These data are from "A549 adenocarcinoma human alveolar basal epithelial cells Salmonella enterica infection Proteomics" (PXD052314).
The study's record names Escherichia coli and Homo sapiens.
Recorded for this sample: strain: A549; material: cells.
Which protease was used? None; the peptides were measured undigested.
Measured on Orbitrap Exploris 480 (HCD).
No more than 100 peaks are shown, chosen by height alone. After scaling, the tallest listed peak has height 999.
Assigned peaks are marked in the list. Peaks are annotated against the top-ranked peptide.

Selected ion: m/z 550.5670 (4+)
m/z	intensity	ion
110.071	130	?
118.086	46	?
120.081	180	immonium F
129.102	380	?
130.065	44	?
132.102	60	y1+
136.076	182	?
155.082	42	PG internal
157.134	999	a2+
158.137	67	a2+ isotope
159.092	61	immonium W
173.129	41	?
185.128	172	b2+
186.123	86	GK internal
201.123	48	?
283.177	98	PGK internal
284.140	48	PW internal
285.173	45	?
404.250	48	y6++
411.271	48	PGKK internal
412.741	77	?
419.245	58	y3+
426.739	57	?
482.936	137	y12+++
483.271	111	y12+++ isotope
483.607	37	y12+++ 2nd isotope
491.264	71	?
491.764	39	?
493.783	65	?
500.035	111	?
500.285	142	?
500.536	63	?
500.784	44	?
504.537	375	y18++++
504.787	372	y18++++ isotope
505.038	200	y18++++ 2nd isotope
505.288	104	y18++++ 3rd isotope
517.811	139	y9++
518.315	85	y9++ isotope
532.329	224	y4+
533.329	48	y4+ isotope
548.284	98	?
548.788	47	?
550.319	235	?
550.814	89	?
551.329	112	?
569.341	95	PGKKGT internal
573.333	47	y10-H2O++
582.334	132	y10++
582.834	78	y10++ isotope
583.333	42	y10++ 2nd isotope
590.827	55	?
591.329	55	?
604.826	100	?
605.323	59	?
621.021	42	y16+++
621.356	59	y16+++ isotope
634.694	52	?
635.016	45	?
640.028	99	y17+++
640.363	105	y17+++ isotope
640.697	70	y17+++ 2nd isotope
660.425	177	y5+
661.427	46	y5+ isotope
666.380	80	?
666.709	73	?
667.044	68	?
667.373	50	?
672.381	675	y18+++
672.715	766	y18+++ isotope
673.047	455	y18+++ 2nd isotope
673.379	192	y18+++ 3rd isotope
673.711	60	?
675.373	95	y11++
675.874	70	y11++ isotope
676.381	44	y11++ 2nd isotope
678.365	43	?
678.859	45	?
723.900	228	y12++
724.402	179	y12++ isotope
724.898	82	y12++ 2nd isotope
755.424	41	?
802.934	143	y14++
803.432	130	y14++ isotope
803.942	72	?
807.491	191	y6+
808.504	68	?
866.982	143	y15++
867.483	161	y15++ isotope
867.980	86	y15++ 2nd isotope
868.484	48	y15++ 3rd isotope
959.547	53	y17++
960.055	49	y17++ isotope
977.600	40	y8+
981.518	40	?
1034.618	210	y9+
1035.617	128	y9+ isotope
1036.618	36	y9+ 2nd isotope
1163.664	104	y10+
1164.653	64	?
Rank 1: AIPGKKGTPWEGGLFKLRML
Conf.: confident, 99%
Mods: none | Elemental formula: C103H167N27O24S | Calculated monoisotopic mass: 2198.2398 Da | Intensity explained: 74% | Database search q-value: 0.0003 | From protein: SUMO-conjugating enzyme UBC9 (UBE2I, P63279) | Residues whose order the peaks leave open: A1-I2, G7-T8, G13-L14, R18-M19